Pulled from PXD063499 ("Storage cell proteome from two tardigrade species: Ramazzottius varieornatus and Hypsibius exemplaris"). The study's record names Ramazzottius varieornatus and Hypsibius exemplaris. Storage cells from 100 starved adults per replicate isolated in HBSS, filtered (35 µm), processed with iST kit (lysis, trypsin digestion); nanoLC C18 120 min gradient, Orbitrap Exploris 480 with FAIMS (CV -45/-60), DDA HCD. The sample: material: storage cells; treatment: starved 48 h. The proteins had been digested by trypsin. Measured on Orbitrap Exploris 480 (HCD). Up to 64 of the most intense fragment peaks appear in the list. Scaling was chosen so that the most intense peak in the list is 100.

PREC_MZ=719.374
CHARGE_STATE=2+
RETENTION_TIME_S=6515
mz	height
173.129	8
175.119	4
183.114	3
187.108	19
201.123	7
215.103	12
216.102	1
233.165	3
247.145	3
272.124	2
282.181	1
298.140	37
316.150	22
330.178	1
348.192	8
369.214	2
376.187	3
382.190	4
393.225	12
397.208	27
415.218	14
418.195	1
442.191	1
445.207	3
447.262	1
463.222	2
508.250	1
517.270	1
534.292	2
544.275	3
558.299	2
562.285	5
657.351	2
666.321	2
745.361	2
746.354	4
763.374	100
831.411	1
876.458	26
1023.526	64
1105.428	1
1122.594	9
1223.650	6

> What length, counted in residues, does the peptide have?
13 amino acid residues.

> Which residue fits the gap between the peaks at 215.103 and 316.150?
Difference 101.047, in line with threonine (T) (residue mass 101.048).

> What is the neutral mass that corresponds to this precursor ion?
Neutral mass: 1436.733 Da; formula: (m/z − 1.00728) × 2.

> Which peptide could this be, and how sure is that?
DVTVFIPSADAFR (99%)

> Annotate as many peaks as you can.
175.119 = y(1); 393.225 = y(3); 508.250 = y(4); 666.321 = y(6); 763.374 = y(7); 382.190 = y(7)^2; 876.458 = y(8); 1023.526 = y(9); 1122.594 = y(10); 1223.650 = y(11); 215.103 = b(2); 316.150 = b(3); 415.218 = b(4); 562.285 = b(5); 745.361 = y(7)-H2O; 746.354 = y(7)-NH3; 298.140 = b(3)-H2O; 397.208 = b(4)-H2O; 544.275 = b(5)-H2O; 187.108 = a(2); 534.292 = a(5); 173.129 = int VT-CO; 183.114 = int VT-H2O; 201.123 = int VT; 247.145 = int VF; 330.178 = int TVF-H2O; 348.192 = int TVF; 369.214 = int IPSA; 442.191 = int PSADA; 447.262 = int VTVF

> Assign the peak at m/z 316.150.
What appears at m/z 316.150 is b(3), namely the first 3 residues (DVT), charge 1+.

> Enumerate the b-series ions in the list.
b2, b3, b4 and b5.

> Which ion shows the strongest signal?
The signal at m/z 763.374 is annotated y(7): the last 7 residues (PSADAFR), charge 1+.